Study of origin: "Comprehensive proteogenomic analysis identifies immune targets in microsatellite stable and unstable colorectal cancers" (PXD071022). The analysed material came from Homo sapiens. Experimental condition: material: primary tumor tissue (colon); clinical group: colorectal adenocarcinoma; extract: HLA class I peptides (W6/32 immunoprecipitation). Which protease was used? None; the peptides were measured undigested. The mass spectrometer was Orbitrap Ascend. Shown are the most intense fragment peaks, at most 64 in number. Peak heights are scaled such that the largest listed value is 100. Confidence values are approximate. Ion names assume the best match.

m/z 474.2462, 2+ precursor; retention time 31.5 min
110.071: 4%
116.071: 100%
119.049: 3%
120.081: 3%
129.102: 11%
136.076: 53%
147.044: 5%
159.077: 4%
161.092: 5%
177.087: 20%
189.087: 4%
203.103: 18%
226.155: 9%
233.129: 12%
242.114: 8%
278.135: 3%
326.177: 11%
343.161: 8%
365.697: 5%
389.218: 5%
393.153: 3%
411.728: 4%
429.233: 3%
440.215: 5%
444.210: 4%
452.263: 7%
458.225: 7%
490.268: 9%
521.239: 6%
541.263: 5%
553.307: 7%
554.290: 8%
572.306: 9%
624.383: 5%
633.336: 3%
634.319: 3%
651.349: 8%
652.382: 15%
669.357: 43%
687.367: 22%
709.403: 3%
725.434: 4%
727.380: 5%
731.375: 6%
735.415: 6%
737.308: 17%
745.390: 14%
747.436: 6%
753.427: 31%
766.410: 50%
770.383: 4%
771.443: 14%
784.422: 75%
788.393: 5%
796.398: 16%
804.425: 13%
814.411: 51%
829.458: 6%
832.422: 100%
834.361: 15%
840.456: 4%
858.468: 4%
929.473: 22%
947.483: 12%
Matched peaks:
m/z 116.07: y1
m/z 136.08: immonium Y
m/z 159.08: internal TG
m/z 203.10: y2
m/z 226.16: internal PK
m/z 233.13: a2
m/z 242.11: y3-H2O
m/z 343.16: y4-H2O
m/z 389.22: b3
m/z 440.22: y5-H2O
m/z 458.23: y5
m/z 490.27: b4
m/z 541.26: y6-H2O
m/z 669.36: y7-H2O
m/z 687.37: y7
m/z 727.38: b7-H2O
m/z 745.39: b7
m/z 766.41: y8-H2O
m/z 784.42: y8
m/z 804.43: a8
m/z 814.41: b8-H2O
m/z 832.42: b8
m/z 947.48: prec
Candidates, best first: {"YPKTPTGSP": "near certain, 99%"}
Modified residues: none
Molecular formula: C43H66N10O14
Monoisotopic mass: 946.4760 Da
Precursor mass error: +2.0 ppm
Intensity explained: 66%
Cleavages seen: 6 of 8
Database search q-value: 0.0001
Protein: Lysine-specific demethylase 2B (KDM2B, Q8NHM5)
Protein positions: 490-498
Taxon: Homo sapiens
Order not fixed by the main ion series: P5-G7